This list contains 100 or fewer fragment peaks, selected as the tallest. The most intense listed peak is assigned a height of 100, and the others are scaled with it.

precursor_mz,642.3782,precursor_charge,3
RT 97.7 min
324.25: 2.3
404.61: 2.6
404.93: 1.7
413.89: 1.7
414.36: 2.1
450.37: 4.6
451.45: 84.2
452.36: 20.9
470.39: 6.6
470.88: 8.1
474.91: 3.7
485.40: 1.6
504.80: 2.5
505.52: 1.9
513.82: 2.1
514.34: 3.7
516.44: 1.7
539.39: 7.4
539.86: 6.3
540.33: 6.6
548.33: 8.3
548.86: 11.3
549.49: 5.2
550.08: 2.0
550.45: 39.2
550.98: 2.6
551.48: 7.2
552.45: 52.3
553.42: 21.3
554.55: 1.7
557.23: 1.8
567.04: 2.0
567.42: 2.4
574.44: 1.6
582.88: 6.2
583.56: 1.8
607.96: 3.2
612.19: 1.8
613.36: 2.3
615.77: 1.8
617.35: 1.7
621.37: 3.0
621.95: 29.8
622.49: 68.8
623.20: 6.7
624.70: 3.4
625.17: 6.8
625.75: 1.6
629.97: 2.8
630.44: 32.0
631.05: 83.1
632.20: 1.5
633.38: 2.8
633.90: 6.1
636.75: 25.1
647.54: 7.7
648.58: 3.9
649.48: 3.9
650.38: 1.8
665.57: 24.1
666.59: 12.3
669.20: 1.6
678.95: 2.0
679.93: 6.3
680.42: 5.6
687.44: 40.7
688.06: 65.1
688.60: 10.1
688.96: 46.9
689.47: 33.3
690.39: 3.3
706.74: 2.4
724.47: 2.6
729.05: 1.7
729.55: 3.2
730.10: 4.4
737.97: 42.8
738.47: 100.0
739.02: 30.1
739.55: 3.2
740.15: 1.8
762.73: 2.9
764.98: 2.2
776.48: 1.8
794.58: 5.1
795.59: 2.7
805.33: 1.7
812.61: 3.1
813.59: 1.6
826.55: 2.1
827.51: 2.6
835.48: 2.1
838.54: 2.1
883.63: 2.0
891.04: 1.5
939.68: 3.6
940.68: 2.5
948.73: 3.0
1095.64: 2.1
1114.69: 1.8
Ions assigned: 451.45 -> y1; 452.36 -> y1+i; 548.33 -> b8-18^2; 550.45 -> y7^2; 552.45 -> y2; 553.42 -> y2+i; 567.42 -> b2; 621.95 -> b9-18^2; 631.05 -> b9^2; 647.54 -> y3-18; 665.57 -> y3; 666.59 -> y3+i; 687.44 -> b10^2; 737.97 -> b11^2; 794.58 -> y4-18; 812.61 -> y4; 813.59 -> y4+i; 826.55 -> b5; 939.68 -> b6; 940.68 -> b6+i
Peptide: [+304.2071]-VYSTALSSFLTK[+304.2071]
How sure: very high
Precursor mass error: -2.0 ppm
Source protein: Myb-binding protein 1A (MYBBP1A, Q9BQG0)
Position in protein: 977-988
Protein's organism: Homo sapiens
Observed mass: 1924.113 Da
Residues the ladder does not order: V1-Y2, S3-A5

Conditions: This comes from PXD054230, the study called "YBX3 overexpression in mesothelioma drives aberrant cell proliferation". Species: Homo sapiens. Recorded for this sample: material: cultured cells; extract: OOPS interface (RNA-bound proteins); mixed conditions: mesothelioma patient-derived cell lines 7T, 8T, 13T and healthy primary control cells. enzyme=trypsin. Mass spectrometer: Orbitrap Fusion Lumos. Fragmentation method: CID. Low-resolution MS/MS; allow 0.5 m/z on fragment masses.